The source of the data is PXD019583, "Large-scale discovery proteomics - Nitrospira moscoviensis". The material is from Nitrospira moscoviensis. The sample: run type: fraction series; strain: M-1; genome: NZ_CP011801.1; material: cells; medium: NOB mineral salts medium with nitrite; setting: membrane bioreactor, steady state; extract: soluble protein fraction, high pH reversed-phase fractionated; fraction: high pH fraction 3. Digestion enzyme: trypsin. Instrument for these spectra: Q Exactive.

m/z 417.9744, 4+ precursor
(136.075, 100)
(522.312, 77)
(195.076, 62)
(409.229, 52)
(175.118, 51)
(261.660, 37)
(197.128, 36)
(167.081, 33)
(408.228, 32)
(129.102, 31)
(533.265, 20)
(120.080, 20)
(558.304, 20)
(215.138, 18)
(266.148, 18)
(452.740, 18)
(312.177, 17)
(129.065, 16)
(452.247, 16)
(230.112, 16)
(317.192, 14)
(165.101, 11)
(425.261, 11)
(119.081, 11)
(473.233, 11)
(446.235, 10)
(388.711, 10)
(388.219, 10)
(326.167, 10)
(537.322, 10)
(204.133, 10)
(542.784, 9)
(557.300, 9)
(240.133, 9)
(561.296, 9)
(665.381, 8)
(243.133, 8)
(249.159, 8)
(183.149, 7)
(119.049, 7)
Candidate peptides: {"EITQLYQQQKPHR": 0.99}
Modified residues: none
Calculated monoisotopic mass: 1667.8744 Da
Intensity explained: 35%
Bond coverage: 7 of 12
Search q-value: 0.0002
Protein match: 3-oxoacyl-[acyl-carrier-protein] synthase 2 (fabF, A0A0K2GCE9)
Precursor neutral mass: 1667.868 Da
Order taken from the database: E1-I2, T3-L5, Y6-Q8
Annotation:
136.075 Y immonium
175.118 y_1
215.138 a_2
243.133 b_2
312.177 y_2
326.167 b_3-H2O
388.711 y_6-NH3++
409.229 y_3
452.740 y_7-NH3++
537.322 y_4
542.784 y_8++
665.381 y_5